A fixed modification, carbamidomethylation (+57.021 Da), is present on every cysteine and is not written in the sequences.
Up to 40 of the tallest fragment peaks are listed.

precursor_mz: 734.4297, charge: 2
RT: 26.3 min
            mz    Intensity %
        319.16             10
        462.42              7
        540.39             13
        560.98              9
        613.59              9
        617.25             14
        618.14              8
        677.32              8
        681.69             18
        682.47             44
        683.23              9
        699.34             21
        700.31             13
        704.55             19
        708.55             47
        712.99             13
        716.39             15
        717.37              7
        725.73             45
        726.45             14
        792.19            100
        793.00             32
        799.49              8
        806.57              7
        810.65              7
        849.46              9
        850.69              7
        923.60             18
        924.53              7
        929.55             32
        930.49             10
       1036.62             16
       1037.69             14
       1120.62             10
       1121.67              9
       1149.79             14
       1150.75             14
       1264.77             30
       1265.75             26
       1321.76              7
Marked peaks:
m/z 319.16: y(3)
m/z 462.42: b(8)++
m/z 725.73: precursor-H2O++
m/z 810.65: b(7)
m/z 923.60: b(8)
m/z 924.53: b(8) 13C
m/z 1036.62: b(9)
m/z 1037.69: b(9) 13C
m/z 1149.79: b(10)
m/z 1264.77: b(11)
m/z 1265.75: b(11) 13C
m/z 1321.76: b(12)
Assignment: VRQPLSEIIIDGK (confidence 0.99)
Chemical formula: C65H114N18O20; Calculated monoisotopic mass: 1466.8457 Da; Mass error: -0.6 ppm; Explained intensity: 28%; Bond coverage: 6 of 12; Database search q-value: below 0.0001; From protein: Isoleucine--tRNA ligase (ileS, A0AAC9W1N0); Location: 823-835; Organism: Eubacterium limosum; Measured neutral mass: 1466.845 Da

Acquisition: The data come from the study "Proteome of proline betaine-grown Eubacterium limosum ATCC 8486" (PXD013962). Biological source: Eubacterium limosum. Sample conditions: strain: ATCC 8486; material: cells; medium: defined medium with 50 mM proline betaine; treatment: growth substrate proline betaine. Protease used: trypsin. Mass spectrometer used: Orbitrap Fusion. Fragments were measured at unit resolution, so match them within 0.5 m/z.